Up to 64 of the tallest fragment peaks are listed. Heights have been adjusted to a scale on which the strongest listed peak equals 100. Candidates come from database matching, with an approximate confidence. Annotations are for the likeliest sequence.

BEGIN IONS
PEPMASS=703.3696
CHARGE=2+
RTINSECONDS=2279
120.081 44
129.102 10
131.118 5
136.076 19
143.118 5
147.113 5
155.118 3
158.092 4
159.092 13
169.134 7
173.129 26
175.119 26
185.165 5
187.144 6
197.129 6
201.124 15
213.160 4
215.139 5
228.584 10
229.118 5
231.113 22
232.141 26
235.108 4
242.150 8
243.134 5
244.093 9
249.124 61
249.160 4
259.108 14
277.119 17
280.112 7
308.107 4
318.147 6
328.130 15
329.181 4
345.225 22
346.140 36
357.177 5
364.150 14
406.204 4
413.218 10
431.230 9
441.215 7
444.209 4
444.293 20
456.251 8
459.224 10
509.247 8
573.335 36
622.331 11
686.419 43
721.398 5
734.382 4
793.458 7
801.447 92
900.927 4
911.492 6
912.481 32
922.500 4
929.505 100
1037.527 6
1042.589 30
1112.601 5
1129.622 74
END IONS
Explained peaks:
175.12 y1
232.14 y2
345.23 y3
444.29 y4
573.34 y5
686.42 y6
801.45 y7
929.51 y8
1042.59 y9
1129.62 y10
277.12 b2
364.15 b3
158.09 y1-NH3
911.49 y8-H2O
912.48 y8-NH3
456.25 y8-H2O++
1112.60 y10-NH3
259.11 b2-H2O
346.14 b3-H2O
459.22 b4-H2O
249.12 a2
173.13 int(SL-CO)
185.17 int(VL-CO)
201.12 int(SL)
213.16 int(VL)
215.14 int(IE-CO)
229.12 int(DI)
235.11 int(FS)
242.15 int(LQ)
243.13 int(IE)
244.09 int(QD)
329.18 int(SLQ)
357.18 int(LQD)
444.21 int(SLQD)
120.08 imm F
Best match: EFSLQDIEVLGR, confident
Calculated monoisotopic mass: 1404.7249 Da
Share of listed intensity explained: 78%
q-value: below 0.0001
Source protein: Granule associated Rac and RHOG effector protein 1 (GARRE1, O15063)
Location: 158-169
Species: Homo sapiens
Observed mass: 1404.725 Da
Residues whose order the peaks leave open: E1-F2

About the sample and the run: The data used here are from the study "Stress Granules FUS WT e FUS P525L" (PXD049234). Sample origin: Homo sapiens. Recorded for this sample: material: stress granule immunoprecipitate; genotype: FUS P525L; treatment: anti-GFP pull-down (GFP-G3BP1); stress: sodium arsenite 0.5 mM. Digestion of the proteins employed trypsin. Acquisition: HCD on Orbitrap Exploris 480.